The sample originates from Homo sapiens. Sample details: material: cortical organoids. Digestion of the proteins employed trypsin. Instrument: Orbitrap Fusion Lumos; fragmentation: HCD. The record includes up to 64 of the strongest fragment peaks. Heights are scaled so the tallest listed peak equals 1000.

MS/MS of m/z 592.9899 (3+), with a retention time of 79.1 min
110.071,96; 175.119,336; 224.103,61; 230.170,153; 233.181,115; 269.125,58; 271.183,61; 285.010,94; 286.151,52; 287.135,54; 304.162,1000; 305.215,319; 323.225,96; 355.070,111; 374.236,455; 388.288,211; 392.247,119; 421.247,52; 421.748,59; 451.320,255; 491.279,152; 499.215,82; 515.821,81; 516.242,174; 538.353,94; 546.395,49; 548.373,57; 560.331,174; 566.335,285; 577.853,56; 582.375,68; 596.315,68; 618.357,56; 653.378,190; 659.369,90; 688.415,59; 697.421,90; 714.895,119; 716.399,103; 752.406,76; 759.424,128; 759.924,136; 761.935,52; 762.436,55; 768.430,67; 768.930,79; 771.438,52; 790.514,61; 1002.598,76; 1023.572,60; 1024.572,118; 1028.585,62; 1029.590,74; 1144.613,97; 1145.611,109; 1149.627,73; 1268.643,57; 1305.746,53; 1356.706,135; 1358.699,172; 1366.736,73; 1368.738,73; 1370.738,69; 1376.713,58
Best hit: [+304.2071]-S[+79.9663]PFLK[+304.2071]PDER
Estimated probability: 0.99
Lower-ranked matches: none
Calculated monoisotopic mass: 1775.9468 Da | Mass error: +0.6 ppm | Cleavages seen: 4 of 8 | Observed mass: 1775.948 Da | Order taken from the database: P2-K5, P6-D7
Annotation:
  175.119 y(1) +R
  304.162 y(2) +E
  516.242 y(4) +PD
  1305.746 y(8)
  653.378 y(8)++
  286.151 y(2)-H2O
  287.135 y(2)-NH3
  499.215 y(4)-NH3
  618.357 b(3)-H3PO4
  582.375 b(5)-H3PO4++
  688.415 b(7)-H3PO4++
  560.331 prec-H3PO4+++
  790.514 int(PFLK[+304.2071])
  1002.598 int(PFLK[+304.2071]PD)
  305.215 cleaved tag